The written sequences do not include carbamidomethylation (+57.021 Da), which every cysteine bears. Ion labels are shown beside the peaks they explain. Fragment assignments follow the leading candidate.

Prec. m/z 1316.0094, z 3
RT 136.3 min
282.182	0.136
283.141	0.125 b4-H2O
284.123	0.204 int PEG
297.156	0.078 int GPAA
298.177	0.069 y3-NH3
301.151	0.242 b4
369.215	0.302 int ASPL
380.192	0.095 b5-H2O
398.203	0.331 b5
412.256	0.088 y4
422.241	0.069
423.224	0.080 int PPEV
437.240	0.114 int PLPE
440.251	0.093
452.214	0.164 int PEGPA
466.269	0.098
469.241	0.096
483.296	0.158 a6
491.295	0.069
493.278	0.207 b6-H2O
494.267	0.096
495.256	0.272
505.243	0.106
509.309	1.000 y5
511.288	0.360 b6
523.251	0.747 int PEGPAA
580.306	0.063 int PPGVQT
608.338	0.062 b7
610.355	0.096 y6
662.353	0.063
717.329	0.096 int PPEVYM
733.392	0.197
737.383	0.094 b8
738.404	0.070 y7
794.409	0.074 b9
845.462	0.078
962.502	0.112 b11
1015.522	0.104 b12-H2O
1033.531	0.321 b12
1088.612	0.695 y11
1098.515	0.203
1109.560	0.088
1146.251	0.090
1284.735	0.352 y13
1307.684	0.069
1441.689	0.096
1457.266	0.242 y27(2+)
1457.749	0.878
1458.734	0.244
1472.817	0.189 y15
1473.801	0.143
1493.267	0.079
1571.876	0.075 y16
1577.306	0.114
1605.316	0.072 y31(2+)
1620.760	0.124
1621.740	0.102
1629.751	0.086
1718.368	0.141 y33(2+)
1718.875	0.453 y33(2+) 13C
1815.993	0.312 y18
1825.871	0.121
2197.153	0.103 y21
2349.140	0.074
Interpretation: AAASPLPEGPAAPPEVYMPFHPFVGMPVPPGVQTPPAPK (0.90)
PTMs: none; Chemical formula: C186H277N43O48S2; Theoretical neutral mass: 3944.9998 Da; Matched intensity: 68%; Backbone bonds with an ion: 18 of 38; From protein: Dnaj-like protein (LtaPh_3011400, A0A640KMY6); Protein positions: 318-356; Protein's organism: Leishmania tarentolae; Precursor neutral mass: 3945.006 Da

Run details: The study's record names Leishmania tarentolae and Trypanosoma cruzi cruzi. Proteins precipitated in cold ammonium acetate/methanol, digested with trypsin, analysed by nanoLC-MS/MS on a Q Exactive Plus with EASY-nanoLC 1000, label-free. Peptides were produced with trypsin as the protease. Ions fragmented via HCD.